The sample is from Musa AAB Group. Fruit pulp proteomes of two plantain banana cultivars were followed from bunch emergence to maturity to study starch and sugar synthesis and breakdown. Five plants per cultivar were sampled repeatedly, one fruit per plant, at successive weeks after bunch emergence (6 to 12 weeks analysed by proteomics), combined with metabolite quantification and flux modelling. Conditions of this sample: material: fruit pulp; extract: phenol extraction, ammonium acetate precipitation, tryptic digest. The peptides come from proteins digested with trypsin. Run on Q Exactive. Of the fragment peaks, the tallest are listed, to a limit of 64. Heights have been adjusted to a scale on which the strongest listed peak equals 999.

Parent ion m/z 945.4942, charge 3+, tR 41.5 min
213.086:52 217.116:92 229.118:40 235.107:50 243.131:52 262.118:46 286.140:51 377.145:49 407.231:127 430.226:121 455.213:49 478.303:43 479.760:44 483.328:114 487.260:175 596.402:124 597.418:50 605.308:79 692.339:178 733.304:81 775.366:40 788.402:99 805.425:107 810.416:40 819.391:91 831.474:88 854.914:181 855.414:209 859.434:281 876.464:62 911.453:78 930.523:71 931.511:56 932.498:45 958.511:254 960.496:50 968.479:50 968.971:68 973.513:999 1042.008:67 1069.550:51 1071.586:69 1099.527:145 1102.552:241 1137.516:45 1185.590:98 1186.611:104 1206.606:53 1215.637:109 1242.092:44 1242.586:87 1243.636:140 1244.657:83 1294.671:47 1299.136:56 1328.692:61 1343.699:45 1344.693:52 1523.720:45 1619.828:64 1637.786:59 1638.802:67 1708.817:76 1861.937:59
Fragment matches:
m/z 605.308: y5
m/z 692.339: y6
m/z 805.425: y7
m/z 876.464: y8
m/z 973.513: y9
m/z 487.260: y9++
m/z 1102.552: y10
m/z 1215.637: y11
m/z 1343.699: y13
m/z 483.328: b5
m/z 1328.692: b12
m/z 1619.828: b15
m/z 810.416: b15++
m/z 1861.937: b17
m/z 788.402: y7-NH3
m/z 859.434: y8-NH3
m/z 430.226: y8-NH3++
m/z 213.086: PD internal
m/z 229.118: DL internal
m/z 455.213: PDLE internal
m/z 733.304: PDLEYD internal
m/z 1344.693: y13 13C
Sequence: LKVAALPDLEYDYGALEPAISGEIMR
Assignment confidence: fairly confident
Formula: C128H204N30O40S
Precursor error: +1.3 ppm
Matched intensity: 48%
Bonds covered: 10 of 25
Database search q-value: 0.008
From protein: Superoxide dismutase (GSMUA_199280.1, A0A804IDS8)
Protein positions: 40-65
Neutral mass: 2833.461 Da
Peptide ends: one end was not made by the enzyme